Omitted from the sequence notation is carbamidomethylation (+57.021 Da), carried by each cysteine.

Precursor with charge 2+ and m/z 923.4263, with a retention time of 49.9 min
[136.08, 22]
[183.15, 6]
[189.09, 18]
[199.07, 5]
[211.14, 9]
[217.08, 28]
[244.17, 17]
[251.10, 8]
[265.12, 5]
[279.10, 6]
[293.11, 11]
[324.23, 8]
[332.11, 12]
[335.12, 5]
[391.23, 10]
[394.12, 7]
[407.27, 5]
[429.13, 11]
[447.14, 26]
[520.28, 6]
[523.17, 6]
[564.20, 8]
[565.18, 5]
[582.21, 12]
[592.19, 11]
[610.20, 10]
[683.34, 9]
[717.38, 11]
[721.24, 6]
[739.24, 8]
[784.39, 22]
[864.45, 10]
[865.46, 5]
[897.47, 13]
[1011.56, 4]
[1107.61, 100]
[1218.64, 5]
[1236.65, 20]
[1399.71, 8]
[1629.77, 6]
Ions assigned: {"136.08": "Y immonium", "183.15": "internal PI-CO", "189.09": "a2", "199.07": "b2-H2O", "211.14": "internal PI", "217.08": "b2", "244.17": "y2", "251.10": "internal DY-CO", "265.12": "internal TY", "279.10": "internal DY", "293.11": "internal YE", "324.23": "internal PII", "332.11": "b3", "391.23": "y3", "429.13": "b4-H2O", "447.14": "b4", "520.28": "y4", "523.17": "internal EDDY", "582.21": "a5", "592.19": "b5-H2O", "610.20": "b5", "683.34": "y5", "717.38": "internal PIITYQ[Deamidated]", "721.24": "b6-H2O", "739.24": "b6", "784.39": "y6", "897.47": "y7", "1107.61": "y9", "1218.64": "y10-H2O", "1236.65": "y10", "1399.71": "y11", "1629.77": "y13"}
Potential peptides:
1) SEDDYEPIITYQ[Deamidated]FPK (very high, 99%)
Precursor error: +1.3 ppm
Backbone bonds with an ion: 11 of 14
Organism: Homo sapiens

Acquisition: The sample was sourced from Homo sapiens. The digestion used trypsin. Fragmentation technique: HCD.